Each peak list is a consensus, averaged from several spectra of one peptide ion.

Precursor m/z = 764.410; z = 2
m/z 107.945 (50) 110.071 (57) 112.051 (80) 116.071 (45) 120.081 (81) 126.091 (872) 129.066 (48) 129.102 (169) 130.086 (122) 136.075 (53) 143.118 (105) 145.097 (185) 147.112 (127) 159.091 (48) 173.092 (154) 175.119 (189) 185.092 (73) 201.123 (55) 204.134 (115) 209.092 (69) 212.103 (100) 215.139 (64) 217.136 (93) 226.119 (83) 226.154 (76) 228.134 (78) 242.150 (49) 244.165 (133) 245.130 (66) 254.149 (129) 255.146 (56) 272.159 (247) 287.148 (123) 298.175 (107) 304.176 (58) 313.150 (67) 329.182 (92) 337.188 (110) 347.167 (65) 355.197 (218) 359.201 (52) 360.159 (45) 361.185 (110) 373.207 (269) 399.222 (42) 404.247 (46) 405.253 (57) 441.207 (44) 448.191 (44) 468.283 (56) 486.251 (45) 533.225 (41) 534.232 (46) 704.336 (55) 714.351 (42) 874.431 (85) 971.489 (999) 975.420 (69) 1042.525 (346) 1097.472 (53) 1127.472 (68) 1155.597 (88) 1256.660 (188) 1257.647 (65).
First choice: K[+42.0106]TTLAPNTQTASPR
Assignment confidence: 0.85
Close rivals: [+42.0106]-KTTLAPNTQTASPR, 0.15
Chemical formula: C64H110N20O23; Intensity explained: 63%; Bond coverage: 8 of 13; Organism: Escherichia coli
Labelled peaks for the first candidate: 175.119 -> y1; 359.201 -> y3; 874.431 -> y8; 971.489 -> y9; 486.251 -> y9++; 1042.525 -> y10; 1155.597 -> y11; 272.159 -> b2; 373.207 -> b3; 1256.660 -> b12; 255.146 -> y2-NH3; 254.149 -> b2-H2O; 355.197 -> b3-H2O; 468.283 -> b4-H2O; 143.118 -> a1; 244.165 -> a2; 145.097 -> TA-CO internal; 173.092 -> TA internal; 185.092 -> SP internal; 212.103 -> PN internal; 215.139 -> TL internal; 313.150 -> PNT internal; 441.207 -> PNTQ internal; 126.091 -> imm K(ac)-NH3; 1257.647 -> b12 13C

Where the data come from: The biological source of the sample is Escherichia coli. The fragments were produced by HCD.